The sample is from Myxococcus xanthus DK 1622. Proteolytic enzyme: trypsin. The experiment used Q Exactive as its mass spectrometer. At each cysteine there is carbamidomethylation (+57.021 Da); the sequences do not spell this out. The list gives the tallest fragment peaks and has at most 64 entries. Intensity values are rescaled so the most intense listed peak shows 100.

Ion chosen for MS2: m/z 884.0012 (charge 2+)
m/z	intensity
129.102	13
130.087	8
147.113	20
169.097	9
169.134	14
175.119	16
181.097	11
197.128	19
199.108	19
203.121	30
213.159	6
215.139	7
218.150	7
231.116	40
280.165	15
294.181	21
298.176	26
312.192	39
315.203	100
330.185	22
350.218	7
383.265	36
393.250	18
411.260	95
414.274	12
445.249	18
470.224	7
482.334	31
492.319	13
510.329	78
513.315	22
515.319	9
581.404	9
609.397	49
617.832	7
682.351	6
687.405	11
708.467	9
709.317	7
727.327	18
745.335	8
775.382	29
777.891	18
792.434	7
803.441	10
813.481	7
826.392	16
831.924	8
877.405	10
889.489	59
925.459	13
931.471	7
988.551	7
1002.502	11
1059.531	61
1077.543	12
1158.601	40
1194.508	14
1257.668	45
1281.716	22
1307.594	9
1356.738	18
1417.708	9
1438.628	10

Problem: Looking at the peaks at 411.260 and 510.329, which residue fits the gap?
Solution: The step is 99.069; valine (V) has residue mass 99.068 and matches it.

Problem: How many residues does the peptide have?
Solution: Number of residues: 18.

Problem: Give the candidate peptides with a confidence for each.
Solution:
1. VPTLVVVGAEDTATVPAK: 99%

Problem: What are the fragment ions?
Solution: y1-18 (129.10); y1-17 (130.09); y1 (147.11); internal PA (169.10); a2 (169.13); internal PT-18 (181.10); b2 (197.13); internal PT (199.11); internal LV (213.16); internal TL (215.14); y2 (218.15); b3-18 (280.17); internal PTL-18 (294.18); b3 (298.18); internal PTL (312.19); y3 (315.20); a4 (383.27); b4-18 (393.25); b4 (411.26); y4 (414.27); a5 (482.33); b5-18 (492.32); b5 (510.33); y5 (515.32); a6 (581.40); b6 (609.40); y7 (687.41); b7 (708.47); y9 (931.47); y10 (1002.50); y11 (1059.53); y12 (1158.60); y13 (1257.67); y14 (1356.74)

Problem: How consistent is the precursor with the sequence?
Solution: We calculate m/z 883.9986, so the error is +3.0 ppm.

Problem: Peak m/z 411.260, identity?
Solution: The ion b4 gives the peak at m/z 411.260; it corresponds to the first 4 residues (VPTL), charge 1+.

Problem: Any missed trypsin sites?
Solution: No.